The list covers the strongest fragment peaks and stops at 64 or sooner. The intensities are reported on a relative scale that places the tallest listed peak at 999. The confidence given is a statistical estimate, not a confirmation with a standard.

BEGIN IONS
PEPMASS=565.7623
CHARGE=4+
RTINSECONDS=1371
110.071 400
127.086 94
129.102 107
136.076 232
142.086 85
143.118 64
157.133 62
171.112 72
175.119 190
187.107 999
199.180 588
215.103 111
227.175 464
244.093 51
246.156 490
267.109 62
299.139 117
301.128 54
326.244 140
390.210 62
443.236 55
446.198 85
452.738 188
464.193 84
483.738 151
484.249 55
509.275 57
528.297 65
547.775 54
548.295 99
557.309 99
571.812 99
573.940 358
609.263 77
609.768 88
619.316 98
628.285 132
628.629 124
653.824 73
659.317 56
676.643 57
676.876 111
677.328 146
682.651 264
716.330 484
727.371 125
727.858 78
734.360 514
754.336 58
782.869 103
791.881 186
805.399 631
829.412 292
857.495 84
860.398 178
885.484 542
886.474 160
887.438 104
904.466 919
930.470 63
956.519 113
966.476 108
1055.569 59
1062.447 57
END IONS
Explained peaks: 110.071: Imm-H, 136.076: Imm-Y, 175.119: y1, 187.107: a2, 215.103: b2, 443.236: y4, 464.193: internal-YYH, 483.738: y9²⁺, 573.940: y16³⁺, 619.316: y12²⁺, 628.285: y17³⁺, 659.317: y6, 682.651: y18³⁺, 716.330: y7, 782.869: y15-H2O²⁺, 791.881: y15²⁺, 829.412: y8, 860.398: y16²⁺, 966.476: y9
ID: DVYYHETDGTLHLGSENGPR, 99%
Modified residues: none
Molecular formula: C97H142N28O35
Calculated monoisotopic mass: 2259.0192 Da
Precursor mass error: +0.4 ppm
Bonds covered: 11 of 19
Neutral mass: 2259.020 Da
Residues whose order the peaks leave open: D1-V2, E6-D8, G9-L11, S15-E16, N17-P19

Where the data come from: The sample was obtained from Akkermansia muciniphila ATCC BAA-835. The sample: strain: MucT (ATCC BAA-835); material: cells; medium: basal medium; treatment: vehicle control; time: 21 h. The protein sample was treated with trypsin for digestion. Instrument: Orbitrap Exploris 480 (fragmentation by HCD).